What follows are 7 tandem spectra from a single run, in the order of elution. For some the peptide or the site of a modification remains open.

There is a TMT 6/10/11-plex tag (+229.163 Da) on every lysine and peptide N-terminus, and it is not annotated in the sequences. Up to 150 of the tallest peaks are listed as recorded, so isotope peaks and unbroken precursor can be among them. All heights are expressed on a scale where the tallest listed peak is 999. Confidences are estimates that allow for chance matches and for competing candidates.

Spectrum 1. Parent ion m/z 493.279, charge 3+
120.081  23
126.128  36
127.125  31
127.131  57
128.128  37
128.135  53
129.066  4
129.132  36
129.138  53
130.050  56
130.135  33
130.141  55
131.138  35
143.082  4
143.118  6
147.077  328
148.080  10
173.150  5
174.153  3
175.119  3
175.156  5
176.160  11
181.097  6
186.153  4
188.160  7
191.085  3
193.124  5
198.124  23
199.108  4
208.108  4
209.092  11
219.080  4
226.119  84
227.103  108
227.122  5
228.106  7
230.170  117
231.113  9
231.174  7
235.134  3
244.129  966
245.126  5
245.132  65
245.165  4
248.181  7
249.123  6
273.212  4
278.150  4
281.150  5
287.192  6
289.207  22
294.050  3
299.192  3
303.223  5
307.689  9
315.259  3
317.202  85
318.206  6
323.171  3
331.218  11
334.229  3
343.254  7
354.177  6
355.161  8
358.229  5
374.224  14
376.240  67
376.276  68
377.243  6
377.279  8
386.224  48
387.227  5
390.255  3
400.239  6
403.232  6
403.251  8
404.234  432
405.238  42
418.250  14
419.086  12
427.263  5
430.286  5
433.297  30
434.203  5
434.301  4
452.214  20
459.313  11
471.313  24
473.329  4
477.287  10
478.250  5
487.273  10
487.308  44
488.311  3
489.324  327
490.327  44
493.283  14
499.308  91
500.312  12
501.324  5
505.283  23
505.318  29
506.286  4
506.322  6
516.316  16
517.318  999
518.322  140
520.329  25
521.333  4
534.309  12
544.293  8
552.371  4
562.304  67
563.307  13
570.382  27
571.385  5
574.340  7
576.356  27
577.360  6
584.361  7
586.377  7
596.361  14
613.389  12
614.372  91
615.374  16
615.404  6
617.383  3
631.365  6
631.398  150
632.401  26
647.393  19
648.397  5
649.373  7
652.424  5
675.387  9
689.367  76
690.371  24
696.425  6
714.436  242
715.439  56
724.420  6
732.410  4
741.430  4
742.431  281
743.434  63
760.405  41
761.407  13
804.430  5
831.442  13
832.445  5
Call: LSSGDAAAAEK [90%]
Labelled peaks: 376.28 (y1) | 505.32 (y2) | 576.36 (y3) | 647.39 (y4) | 343.25 (b1) | 430.29 (b2) | 517.32 (b3) | 574.34 (b4) | 689.37 (b5) | 760.41 (b6) | 831.44 (b7) | 487.31 (y2-H2O) | 499.31 (b3-H2O) | 315.26 (a1) | 489.32 (a3) | 732.41 (a6) | 487.27 (prec-H2O³⁺) | 493.28 (prec³⁺) | 230.17 (cleaved tag) | 126.13 (tag reporter) | 127.13 (tag reporter) | 127.13 (tag reporter) | 128.13 (tag reporter) | 128.14 (tag reporter) | 129.13 (tag reporter) | 129.14 (tag reporter) | 130.14 (tag reporter) | 130.14 (tag reporter) | 131.14 (tag reporter) | 231.17 (cleaved tag isotope) | 377.28 (y1 isotope) | 488.31 (y2-H2O isotope) | 490.33 (a3 isotope) | 500.31 (b3-H2O isotope) | 506.32 (y2 isotope) | 518.32 (b3 isotope) | 577.36 (y3 isotope) | 648.40 (y4 isotope) | 690.37 (b5 isotope) | 761.41 (b6 isotope) | 832.45 (b7 isotope)

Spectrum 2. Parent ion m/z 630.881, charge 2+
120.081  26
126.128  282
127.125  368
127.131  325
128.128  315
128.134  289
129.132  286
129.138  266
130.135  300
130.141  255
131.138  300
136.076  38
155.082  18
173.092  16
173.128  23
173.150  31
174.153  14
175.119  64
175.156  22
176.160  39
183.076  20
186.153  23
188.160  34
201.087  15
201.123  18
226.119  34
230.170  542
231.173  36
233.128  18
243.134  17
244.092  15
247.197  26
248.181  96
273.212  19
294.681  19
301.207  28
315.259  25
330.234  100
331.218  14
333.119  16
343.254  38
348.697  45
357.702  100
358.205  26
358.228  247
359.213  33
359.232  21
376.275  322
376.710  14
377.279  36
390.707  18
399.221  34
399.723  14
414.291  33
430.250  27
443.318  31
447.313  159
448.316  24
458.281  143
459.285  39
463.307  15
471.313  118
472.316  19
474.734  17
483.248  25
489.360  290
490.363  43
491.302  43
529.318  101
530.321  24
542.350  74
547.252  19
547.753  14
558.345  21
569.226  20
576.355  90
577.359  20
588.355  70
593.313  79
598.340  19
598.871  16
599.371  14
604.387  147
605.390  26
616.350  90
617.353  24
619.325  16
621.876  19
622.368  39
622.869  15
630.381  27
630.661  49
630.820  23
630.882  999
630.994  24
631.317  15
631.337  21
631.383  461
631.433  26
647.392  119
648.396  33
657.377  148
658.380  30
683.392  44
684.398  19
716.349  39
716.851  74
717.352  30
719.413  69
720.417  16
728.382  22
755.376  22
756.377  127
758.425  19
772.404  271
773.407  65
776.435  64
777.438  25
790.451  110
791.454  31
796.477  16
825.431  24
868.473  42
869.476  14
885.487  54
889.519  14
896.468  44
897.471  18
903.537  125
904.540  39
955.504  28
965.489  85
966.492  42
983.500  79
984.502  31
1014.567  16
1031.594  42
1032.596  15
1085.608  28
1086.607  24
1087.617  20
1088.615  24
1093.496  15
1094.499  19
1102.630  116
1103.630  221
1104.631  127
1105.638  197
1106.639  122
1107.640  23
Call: QLADDLK [90%]
Labelled peaks: 376.28 (y1) | 489.36 (y2) | 604.39 (y3) | 719.41 (y4) | 790.45 (y5) | 903.54 (y6) | 358.23 (b1) | 471.31 (b2) | 542.35 (b3) | 657.38 (b4) | 772.40 (b5) | 885.49 (b6) | 755.38 (b5-NH3) | 330.23 (a1) | 443.32 (a2) | 621.88 (prec-H2O²⁺) | 622.37 (prec-NH3²⁺) | 630.88 (prec²⁺) | 230.17 (cleaved tag) | 126.13 (tag reporter) | 127.13 (tag reporter) | 127.13 (tag reporter) | 128.13 (tag reporter) | 128.13 (tag reporter) | 129.13 (tag reporter) | 129.14 (tag reporter) | 130.14 (tag reporter) | 130.14 (tag reporter) | 131.14 (tag reporter) | 231.17 (cleaved tag isotope) | 359.23 (b1 isotope) | 377.28 (y1 isotope) | 472.32 (b2 isotope) | 490.36 (y2 isotope) | 605.39 (y3 isotope) | 622.87 (prec-NH3²⁺ isotope) | 658.38 (b4 isotope) | 720.42 (y4 isotope) | 773.41 (b5 isotope) | 791.45 (y5 isotope) | 904.54 (y6 isotope)

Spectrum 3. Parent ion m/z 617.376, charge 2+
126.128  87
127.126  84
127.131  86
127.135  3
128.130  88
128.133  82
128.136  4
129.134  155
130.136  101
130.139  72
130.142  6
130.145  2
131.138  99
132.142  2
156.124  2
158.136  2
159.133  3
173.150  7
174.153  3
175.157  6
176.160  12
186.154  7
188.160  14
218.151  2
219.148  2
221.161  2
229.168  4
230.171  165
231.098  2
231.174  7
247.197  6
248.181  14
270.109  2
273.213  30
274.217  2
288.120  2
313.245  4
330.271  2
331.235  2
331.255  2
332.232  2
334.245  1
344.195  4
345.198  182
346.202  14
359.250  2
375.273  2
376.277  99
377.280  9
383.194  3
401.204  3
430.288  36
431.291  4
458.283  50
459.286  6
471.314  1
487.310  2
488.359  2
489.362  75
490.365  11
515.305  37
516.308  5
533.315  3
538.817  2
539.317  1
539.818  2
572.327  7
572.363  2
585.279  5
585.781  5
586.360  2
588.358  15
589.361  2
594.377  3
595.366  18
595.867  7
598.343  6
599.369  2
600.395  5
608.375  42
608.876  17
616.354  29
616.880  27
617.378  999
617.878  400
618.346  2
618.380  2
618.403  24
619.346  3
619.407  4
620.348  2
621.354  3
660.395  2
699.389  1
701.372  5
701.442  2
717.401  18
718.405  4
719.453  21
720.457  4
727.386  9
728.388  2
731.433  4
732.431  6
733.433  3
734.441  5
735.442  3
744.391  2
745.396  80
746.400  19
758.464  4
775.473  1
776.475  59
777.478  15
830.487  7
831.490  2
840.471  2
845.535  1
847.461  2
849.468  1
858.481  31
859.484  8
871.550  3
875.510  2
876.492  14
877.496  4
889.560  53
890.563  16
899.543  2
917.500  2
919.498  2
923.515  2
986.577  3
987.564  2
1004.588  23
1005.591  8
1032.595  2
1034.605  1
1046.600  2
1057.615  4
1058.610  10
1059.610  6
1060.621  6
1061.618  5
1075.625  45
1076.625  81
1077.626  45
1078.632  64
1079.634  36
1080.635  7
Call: DLGTELK [65%]; another sequence or form [35%]
Labelled peaks: 376.28 (y1) | 489.36 (y2) | 719.45 (y4) | 776.48 (y5) | 889.56 (y6) | 345.20 (b1) | 458.28 (b2) | 515.31 (b3) | 745.40 (b5) | 858.48 (b6) | 359.25 (y1-NH3) | 600.40 (y3-H2O) | 701.44 (y4-H2O) | 758.46 (y5-H2O) | 871.55 (y6-H2O) | 598.34 (b4-H2O) | 727.39 (b5-H2O) | 840.47 (b6-H2O) | 430.29 (a2) | 487.31 (a3) | 717.40 (a5) | 830.49 (a6) | 608.38 (prec-H2O²⁺) | 617.38 (prec²⁺) | 231.10 (int TE) | 270.11 (int GTE-H2O) | 288.12 (int GTE) | 401.20 (int LGTE) | 230.17 (cleaved tag) | 126.13 (tag reporter) | 127.13 (tag reporter) | 127.13 (tag reporter) | 127.14 (tag reporter) | 128.13 (tag reporter) | 128.13 (tag reporter) | 128.14 (tag reporter) | 129.13 (tag reporter) | 130.14 (tag reporter) | 130.14 (tag reporter) | 130.14 (tag reporter) | 130.15 (tag reporter) | 131.14 (tag reporter) | 132.14 (tag reporter isotope) | 231.17 (cleaved tag isotope) | 346.20 (b1 isotope) | 377.28 (y1 isotope) | 431.29 (a2 isotope) | 459.29 (b2 isotope) | 490.37 (y2 isotope) | 516.31 (b3 isotope) | 608.88 (prec-H2O²⁺ isotope) | 617.88 (prec²⁺ isotope) | 618.38 (prec²⁺ 2nd isotope) | 718.41 (a5 isotope) | 720.46 (y4 isotope) | 728.39 (b5-H2O isotope) | 746.40 (b5 isotope) | 777.48 (y5 isotope) | 831.49 (a6 isotope) | 859.48 (b6 isotope) | 890.56 (y6 isotope)

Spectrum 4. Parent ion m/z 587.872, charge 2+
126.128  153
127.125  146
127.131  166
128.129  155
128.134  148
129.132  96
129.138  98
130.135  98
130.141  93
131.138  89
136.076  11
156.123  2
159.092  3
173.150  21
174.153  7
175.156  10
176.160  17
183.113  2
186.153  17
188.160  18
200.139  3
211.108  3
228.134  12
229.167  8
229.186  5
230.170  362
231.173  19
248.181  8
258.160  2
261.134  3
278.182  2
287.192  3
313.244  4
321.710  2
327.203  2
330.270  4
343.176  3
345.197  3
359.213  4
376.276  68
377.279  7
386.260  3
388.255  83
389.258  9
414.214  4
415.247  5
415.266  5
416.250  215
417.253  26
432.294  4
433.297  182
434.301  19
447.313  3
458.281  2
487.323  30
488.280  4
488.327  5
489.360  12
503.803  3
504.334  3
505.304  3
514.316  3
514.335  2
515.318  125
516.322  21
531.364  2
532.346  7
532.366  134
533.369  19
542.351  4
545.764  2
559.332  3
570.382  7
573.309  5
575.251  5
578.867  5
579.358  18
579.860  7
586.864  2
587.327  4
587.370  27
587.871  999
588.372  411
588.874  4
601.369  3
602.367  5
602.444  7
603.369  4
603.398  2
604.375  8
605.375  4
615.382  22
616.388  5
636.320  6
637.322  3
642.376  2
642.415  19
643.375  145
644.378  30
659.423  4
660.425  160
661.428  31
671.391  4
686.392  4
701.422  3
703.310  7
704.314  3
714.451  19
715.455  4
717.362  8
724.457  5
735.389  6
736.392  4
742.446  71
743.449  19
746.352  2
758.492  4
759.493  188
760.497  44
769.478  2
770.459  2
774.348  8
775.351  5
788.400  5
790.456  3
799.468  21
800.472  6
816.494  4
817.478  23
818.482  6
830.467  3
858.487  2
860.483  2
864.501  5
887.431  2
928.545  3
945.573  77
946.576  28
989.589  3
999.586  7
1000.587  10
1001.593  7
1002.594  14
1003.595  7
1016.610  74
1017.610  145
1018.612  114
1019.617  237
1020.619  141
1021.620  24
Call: none found

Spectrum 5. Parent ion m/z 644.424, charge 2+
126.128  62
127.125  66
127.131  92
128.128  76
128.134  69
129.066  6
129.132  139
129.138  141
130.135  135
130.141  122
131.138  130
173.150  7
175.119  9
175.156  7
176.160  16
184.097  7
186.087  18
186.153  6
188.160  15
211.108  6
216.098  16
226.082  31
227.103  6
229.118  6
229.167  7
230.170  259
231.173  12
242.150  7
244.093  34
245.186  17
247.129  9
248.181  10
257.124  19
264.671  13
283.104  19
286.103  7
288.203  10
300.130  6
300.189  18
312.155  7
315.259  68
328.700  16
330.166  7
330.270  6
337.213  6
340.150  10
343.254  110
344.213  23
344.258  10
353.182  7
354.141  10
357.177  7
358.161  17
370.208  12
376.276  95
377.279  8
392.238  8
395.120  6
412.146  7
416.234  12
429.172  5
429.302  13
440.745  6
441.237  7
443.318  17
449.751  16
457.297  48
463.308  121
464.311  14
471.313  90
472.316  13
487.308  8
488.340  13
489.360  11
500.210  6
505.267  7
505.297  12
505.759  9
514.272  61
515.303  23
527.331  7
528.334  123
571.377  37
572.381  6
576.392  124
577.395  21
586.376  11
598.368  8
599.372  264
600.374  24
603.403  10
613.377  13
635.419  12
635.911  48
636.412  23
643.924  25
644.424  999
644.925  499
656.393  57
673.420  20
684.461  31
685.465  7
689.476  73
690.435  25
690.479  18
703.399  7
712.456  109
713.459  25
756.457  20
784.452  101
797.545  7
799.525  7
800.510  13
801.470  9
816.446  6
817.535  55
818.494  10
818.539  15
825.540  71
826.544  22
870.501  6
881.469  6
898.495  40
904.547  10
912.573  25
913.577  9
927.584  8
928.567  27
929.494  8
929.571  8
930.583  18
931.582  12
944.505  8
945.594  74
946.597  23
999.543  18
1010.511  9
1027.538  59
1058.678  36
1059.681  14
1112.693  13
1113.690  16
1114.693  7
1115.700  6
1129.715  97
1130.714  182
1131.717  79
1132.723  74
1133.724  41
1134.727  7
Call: LQQIISK [95%]
Labelled peaks: 376.28 (y1) | 463.31 (y2) | 576.39 (y3) | 689.48 (y4) | 817.54 (y5) | 945.59 (y6) | 343.25 (b1) | 471.31 (b2) | 599.37 (b3) | 712.46 (b4) | 825.54 (b5) | 912.57 (b6) | 799.53 (y5-H2O) | 800.51 (y5-NH3) | 927.58 (y6-H2O) | 928.57 (y6-NH3) | 315.26 (a1) | 443.32 (a2) | 571.38 (a3) | 684.46 (a4) | 797.55 (a5) | 635.42 (prec-H2O²⁺) | 635.91 (prec-NH3²⁺) | 644.42 (prec²⁺) | 242.15 (int QI) | 257.12 (int QQ) | 370.21 (int QQI) | 230.17 (cleaved tag) | 126.13 (tag reporter) | 127.13 (tag reporter) | 127.13 (tag reporter) | 128.13 (tag reporter) | 128.13 (tag reporter) | 129.13 (tag reporter) | 129.14 (tag reporter) | 130.14 (tag reporter) | 130.14 (tag reporter) | 131.14 (tag reporter) | 231.17 (cleaved tag isotope) | 344.26 (b1 isotope) | 377.28 (y1 isotope) | 464.31 (y2 isotope) | 472.32 (b2 isotope) | 572.38 (a3 isotope) | 577.40 (y3 isotope) | 600.37 (b3 isotope) | 636.41 (prec-NH3²⁺ isotope) | 644.93 (prec²⁺ isotope) | 685.47 (a4 isotope) | 690.48 (y4 isotope) | 713.46 (b4 isotope) | 818.54 (y5 isotope) | 826.54 (b5 isotope) | 913.58 (b6 isotope) | 929.57 (y6-NH3 isotope) | 946.60 (y6 isotope)

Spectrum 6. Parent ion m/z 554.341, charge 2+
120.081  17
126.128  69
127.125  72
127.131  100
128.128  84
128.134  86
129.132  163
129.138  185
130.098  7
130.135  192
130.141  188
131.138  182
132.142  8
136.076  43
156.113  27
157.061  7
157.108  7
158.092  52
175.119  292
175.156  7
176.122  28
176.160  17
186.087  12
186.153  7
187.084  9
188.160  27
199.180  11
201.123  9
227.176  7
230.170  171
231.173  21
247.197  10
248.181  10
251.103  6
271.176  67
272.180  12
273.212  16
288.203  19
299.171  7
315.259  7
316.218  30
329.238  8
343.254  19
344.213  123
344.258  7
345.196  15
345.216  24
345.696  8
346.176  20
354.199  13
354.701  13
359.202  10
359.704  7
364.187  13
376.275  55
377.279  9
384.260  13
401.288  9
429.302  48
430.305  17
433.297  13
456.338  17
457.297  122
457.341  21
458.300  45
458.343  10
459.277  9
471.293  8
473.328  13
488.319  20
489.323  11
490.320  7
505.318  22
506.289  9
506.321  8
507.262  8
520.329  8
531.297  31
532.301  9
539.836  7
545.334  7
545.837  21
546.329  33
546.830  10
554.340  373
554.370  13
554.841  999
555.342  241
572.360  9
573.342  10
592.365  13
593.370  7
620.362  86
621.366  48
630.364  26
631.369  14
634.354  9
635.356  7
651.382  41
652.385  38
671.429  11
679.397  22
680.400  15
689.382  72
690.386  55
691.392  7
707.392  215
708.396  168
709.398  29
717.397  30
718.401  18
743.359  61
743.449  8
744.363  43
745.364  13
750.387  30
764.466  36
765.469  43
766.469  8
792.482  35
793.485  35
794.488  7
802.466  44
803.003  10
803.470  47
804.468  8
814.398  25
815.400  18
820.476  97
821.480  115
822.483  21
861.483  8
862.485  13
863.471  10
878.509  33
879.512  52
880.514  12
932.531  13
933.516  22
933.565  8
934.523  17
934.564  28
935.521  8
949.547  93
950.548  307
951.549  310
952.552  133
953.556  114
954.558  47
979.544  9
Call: LNYSLIR [40%]; LYNSLIR [15%]; IYNSILR [15%]; another sequence or form [30%]
Labelled peaks, taking the likeliest candidate: 175.12 (y1) | 288.20 (y2) | 401.29 (y3) | 488.32 (y4) | 651.38 (y5) | 343.25 (b1) | 457.30 (b2) | 620.36 (b3) | 707.39 (b4) | 820.48 (b5) | 933.57 (b6) | 157.11 (y1-H2O) | 158.09 (y1-NH3) | 271.18 (y2-NH3) | 384.26 (y3-NH3) | 471.29 (y4-NH3) | 634.35 (y5-NH3) | 689.38 (b4-H2O) | 802.47 (b5-H2O) | 315.26 (a1) | 429.30 (a2) | 592.37 (a3) | 679.40 (a4) | 792.48 (a5) | 545.33 (prec-H2O²⁺) | 554.34 (prec²⁺) | 346.18 (int YSL-H2O) | 364.19 (int YSL) | 136.08 (immonium Y) | 230.17 (cleaved tag) | 126.13 (tag reporter) | 127.13 (tag reporter) | 127.13 (tag reporter) | 128.13 (tag reporter) | 128.13 (tag reporter) | 129.13 (tag reporter) | 129.14 (tag reporter) | 130.14 (tag reporter) | 130.14 (tag reporter) | 131.14 (tag reporter) | 132.14 (tag reporter isotope) | 176.12 (y1 isotope) | 231.17 (cleaved tag isotope) | 272.18 (y2-NH3 isotope) | 344.26 (b1 isotope) | 430.31 (a2 isotope) | 458.30 (b2 isotope) | 489.32 (y4 isotope) | 593.37 (a3 isotope) | 621.37 (b3 isotope) | 635.36 (y5-NH3 isotope) | 680.40 (a4 isotope) | 690.39 (b4-H2O isotope) | 691.39 (b4-H2O 2nd isotope) | 708.40 (b4 isotope) | 709.40 (b4 2nd isotope) | 793.49 (a5 isotope) | 794.49 (a5 2nd isotope)

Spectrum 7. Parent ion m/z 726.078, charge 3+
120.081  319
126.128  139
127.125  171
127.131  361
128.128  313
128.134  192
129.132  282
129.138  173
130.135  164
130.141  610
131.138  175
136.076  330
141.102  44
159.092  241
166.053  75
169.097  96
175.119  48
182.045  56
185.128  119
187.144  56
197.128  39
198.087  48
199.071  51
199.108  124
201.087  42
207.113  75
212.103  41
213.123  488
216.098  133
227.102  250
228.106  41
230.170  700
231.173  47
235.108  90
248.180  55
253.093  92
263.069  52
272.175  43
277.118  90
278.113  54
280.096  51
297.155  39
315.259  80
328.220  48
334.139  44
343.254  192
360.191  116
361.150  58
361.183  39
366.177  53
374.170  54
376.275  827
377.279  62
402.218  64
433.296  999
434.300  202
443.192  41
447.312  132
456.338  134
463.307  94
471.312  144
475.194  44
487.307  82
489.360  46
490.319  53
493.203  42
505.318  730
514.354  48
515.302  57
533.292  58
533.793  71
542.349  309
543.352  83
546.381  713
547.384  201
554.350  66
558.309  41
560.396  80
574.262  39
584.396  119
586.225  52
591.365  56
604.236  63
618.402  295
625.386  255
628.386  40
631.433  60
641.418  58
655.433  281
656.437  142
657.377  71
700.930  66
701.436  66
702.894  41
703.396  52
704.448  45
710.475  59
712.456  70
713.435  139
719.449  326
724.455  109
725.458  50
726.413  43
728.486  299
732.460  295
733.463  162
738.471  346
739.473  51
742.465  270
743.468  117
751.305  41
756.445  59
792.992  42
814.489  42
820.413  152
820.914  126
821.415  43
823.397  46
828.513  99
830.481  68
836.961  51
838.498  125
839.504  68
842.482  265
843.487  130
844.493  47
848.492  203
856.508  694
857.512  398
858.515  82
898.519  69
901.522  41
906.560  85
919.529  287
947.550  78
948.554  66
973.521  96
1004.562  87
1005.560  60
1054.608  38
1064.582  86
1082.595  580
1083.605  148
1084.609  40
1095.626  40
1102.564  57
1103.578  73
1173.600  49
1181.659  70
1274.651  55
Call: LQALSNPEFSQWIGK [99%]
Labelled peaks: 376.28 (y1) | 433.30 (y2) | 546.38 (y3) | 732.46 (y4) | 947.55 (y6) | 343.25 (b1) | 471.31 (b2) | 542.35 (b3) | 655.43 (b4) | 742.47 (b5) | 856.51 (b6) | 1082.60 (b8) | 724.46 (b5-H2O) | 838.50 (b6-H2O) | 315.26 (a1) | 514.35 (a3) | 828.51 (a6) | 1054.61 (a8) | 374.17 (int PEF) | 120.08 (immonium F) | 159.09 (immonium W) | 230.17 (cleaved tag) | 126.13 (tag reporter) | 127.13 (tag reporter) | 127.13 (tag reporter) | 128.13 (tag reporter) | 128.13 (tag reporter) | 129.13 (tag reporter) | 129.14 (tag reporter) | 130.14 (tag reporter) | 130.14 (tag reporter) | 131.14 (tag reporter) | 231.17 (cleaved tag isotope) | 377.28 (y1 isotope) | 434.30 (y2 isotope) | 543.35 (b3 isotope) | 547.38 (y3 isotope) | 656.44 (b4 isotope) | 725.46 (b5-H2O isotope) | 733.46 (y4 isotope) | 743.47 (b5 isotope) | 839.50 (b6-H2O isotope) | 857.51 (b6 isotope) | 858.52 (b6 2nd isotope) | 948.55 (y6 isotope) | 1083.61 (b8 isotope) | 1084.61 (b8 2nd isotope)

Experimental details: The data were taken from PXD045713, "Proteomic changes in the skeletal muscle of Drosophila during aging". Sample from Drosophila melanogaster. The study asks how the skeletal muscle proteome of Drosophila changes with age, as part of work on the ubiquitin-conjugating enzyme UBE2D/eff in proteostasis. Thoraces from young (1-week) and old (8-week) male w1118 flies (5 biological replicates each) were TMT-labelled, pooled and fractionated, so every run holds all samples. Peptides were produced with trypsin as the protease. How were the spectra acquired? On Orbitrap Fusion, using HCD.